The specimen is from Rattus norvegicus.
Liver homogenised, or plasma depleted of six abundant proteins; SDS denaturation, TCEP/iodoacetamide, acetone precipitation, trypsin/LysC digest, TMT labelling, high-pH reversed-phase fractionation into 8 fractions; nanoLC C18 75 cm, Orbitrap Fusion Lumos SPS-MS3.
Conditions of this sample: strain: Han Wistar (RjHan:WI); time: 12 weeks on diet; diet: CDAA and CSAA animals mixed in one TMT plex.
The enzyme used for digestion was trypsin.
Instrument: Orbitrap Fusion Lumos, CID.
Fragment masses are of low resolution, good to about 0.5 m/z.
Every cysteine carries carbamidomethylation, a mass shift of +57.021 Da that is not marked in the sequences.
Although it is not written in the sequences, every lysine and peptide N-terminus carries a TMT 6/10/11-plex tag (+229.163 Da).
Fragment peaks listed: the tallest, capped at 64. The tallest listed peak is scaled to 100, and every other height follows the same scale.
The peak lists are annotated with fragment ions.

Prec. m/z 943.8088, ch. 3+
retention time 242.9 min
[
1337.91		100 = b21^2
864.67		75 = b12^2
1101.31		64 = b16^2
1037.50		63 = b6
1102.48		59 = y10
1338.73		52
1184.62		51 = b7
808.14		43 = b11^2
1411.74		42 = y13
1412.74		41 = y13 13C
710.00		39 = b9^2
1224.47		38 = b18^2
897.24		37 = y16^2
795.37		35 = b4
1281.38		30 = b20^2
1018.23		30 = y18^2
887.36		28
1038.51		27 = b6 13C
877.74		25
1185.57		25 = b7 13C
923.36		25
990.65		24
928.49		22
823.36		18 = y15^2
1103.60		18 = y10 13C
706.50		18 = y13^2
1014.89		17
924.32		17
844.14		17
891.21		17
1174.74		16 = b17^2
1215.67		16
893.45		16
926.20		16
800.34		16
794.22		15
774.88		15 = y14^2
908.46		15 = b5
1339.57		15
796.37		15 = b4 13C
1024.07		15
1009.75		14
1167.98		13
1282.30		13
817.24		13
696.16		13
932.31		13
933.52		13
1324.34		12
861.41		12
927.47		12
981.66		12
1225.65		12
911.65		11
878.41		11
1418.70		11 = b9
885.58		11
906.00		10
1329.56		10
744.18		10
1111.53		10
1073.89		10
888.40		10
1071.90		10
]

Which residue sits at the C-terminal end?
Histidine, written H.

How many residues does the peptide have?
Length: 22 residues.

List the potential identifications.
#1 TYWDLEFPHPVLPNFDFVGGLH [secure, 99%]

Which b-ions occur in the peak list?
b4, b5, b6, b7, b9, b11, b12, b16, b17, b18, b20 and b21.

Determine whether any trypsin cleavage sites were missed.
No missed cleavages.